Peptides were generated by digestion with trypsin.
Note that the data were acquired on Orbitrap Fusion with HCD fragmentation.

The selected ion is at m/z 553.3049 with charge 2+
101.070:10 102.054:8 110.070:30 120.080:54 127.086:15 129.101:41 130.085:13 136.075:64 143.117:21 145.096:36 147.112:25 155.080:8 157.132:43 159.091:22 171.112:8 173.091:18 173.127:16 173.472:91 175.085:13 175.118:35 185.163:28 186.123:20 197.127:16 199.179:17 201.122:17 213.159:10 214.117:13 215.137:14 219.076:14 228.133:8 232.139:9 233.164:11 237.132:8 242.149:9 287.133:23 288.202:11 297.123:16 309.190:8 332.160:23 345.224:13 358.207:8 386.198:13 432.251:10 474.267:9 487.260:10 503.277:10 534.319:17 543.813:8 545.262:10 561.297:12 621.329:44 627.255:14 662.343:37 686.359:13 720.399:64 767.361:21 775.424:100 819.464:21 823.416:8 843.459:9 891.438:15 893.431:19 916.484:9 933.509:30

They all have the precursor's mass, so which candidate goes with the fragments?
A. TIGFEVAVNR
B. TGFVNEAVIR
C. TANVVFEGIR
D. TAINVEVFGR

C = TANVVFEGIR.

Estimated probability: 0.99
Fragment matches: 175.118: y1 | 288.202: y2 | 345.224: y3 | 474.267: y4 | 621.329: y5 | 720.399: y6 | 819.464: y7 | 933.509: y8 | 173.091: b2 | 287.133: b3 | 386.198: b4 | 916.484: y8-NH3 | 155.080: b2-H2O | 145.096: a2 | 358.207: a4 | 102.054: imm E | 120.080: imm F